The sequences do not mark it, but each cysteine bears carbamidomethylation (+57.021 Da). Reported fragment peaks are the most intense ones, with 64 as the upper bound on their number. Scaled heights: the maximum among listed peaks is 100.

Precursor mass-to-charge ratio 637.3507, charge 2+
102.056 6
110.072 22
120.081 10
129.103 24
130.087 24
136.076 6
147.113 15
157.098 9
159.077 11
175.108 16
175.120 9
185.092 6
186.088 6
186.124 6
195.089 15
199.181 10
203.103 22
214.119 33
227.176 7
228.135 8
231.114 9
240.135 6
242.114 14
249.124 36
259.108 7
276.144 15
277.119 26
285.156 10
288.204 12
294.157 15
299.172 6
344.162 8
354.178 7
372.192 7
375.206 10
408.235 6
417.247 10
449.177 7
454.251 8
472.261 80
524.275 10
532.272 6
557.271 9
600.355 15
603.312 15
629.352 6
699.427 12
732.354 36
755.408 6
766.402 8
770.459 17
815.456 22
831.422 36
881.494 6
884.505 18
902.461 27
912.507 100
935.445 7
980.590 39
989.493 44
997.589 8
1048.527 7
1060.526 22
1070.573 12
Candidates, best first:
- EFLNAVKPPMK [near certain]
PTMs: none
Molecular formula: C59H96N14O15S
Calculated mass: 1272.6900 Da
Bond coverage: 8 of 10
Species: Streptomyces rimosus
Neutral mass: 1272.687 Da
Order taken from the database: E1-F2, P9-M10
Fragment matches: [(147.11, "y1"), (375.21, "y3"), (472.26, "y4"), (600.36, "y5"), (699.43, "y6"), (770.46, "y7"), (884.51, "y8"), (997.59, "y9"), (277.12, "b2"), (129.10, "y1-H2O"), (130.09, "y1-NH3"), (454.25, "y4-H2O"), (259.11, "b2-H2O"), (372.19, "b3-H2O"), (557.27, "b5-H2O"), (881.49, "b8-H2O"), (102.06, "a1"), (249.12, "a2"), (285.16, "int(NAV)"), (299.17, "int(LNA)"), (120.08, "imm F")]

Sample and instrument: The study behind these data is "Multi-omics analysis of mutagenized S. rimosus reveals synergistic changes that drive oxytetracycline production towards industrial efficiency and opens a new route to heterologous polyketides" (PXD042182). The biological material was derived from Streptomyces rimosus subsp. rimosus. The sample: material: cells. The peptides come from proteins digested with trypsin. Which instrument? Q Exactive HF. The software merged each recognised isotope cluster into one peak at charge 1.